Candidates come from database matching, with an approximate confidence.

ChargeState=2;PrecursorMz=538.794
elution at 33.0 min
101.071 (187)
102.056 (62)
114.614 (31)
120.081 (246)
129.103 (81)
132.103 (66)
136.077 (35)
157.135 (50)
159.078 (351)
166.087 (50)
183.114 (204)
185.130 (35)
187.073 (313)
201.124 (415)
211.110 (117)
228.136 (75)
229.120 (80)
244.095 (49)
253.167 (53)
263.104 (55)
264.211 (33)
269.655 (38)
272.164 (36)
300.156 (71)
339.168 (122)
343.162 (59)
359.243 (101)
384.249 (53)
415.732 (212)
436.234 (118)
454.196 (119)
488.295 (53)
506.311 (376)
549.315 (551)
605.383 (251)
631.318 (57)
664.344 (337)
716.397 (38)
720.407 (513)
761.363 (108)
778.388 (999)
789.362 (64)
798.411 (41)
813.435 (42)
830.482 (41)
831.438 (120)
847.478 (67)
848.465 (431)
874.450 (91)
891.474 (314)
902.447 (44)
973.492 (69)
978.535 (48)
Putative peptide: EVQDVFRAL
Confidence in the match: 99%
Modified residues: none
Elemental formula: C48H77N13O15
Theoretical neutral mass: 1075.5662 Da
Source protein: Ferredoxin (SAMN02745219_02238, A0A1M6I7X9)
Measured neutral mass: 1075.573 Da
Peptide ends: one end was not made by the enzyme
Residues the ladder does not order: E1-V2
Ion assignments: 720.41 [y6], 848.47 [y7], 201.12 [a2], 506.31 [y4], 605.38 [y5], 120.08 [F immonium], 415.73 [y7-18^2+], 101.07 [Q immonium], 339.17 [b3-18], 831.44 [y7-17], 454.20 [b4-18], 211.11 [b2-18], 359.24 [y3], 874.45 [b7], 229.12 [b2], 228.14 [internal-VQ], 132.10 [y1], 102.06 [a1], 343.16 [internal-VQD], 244.10 [internal-QD], 185.13 [y2-18]

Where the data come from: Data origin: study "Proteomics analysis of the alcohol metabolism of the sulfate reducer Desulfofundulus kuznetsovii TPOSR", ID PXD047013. The sample was taken from Desulfofundulus sp. TPOSR. Recorded for this sample: strain: TPOSR (DSM 110707); genome: GCF_011393055.1; material: cells; time: mid-exponential phase. The sample was digested using trypsin. Setup: Orbitrap Exploris 480, HCD.